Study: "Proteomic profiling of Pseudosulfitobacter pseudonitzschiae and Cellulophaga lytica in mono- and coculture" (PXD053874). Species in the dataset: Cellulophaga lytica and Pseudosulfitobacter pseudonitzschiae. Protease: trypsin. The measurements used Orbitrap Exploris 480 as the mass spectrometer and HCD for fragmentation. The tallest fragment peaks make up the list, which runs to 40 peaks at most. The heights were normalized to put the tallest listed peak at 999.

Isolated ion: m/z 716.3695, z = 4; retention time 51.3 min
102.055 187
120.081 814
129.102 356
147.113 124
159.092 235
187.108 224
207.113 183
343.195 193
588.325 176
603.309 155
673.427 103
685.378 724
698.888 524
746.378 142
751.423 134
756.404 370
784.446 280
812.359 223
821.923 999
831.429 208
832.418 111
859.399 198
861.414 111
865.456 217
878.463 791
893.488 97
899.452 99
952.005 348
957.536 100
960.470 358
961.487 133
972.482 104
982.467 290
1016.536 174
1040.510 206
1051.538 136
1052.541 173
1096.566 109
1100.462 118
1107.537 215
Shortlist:
1. DVKPYLDEFLMDERVIDVPNWLR (0.99)
PTMs: none
Theoretical neutral mass: 2861.4422 Da
Error: +2.3 ppm
Share of listed intensity explained: 65%
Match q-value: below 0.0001
Source protein: Ferrochelatase (hemH, F0R9N5)
Order not shown by the fragments: D1-K3, P4-Y5, L6-D7, E13-D17, N20-R23
What each peak is:
Imm-E: 102.055
Imm-F: 120.081
Imm-W: 159.092
a2: 187.108
b3: 343.195
y4: 588.325
b5: 603.309
y5: 685.378
y11^2: 698.888
y12^2: 756.404
y6: 784.446
y13^2: 821.923
b7: 831.429
y14^2: 878.463
y15^2: 952.005
b8: 960.470
b9: 1107.537
Further peaks fit a co-eluting peptide: VHFTPDDIGLWNWTAVFK (3+, m/z 716.03): y1 147.113, b7 812.359, y7 865.456, b9 982.467, y8 1051.538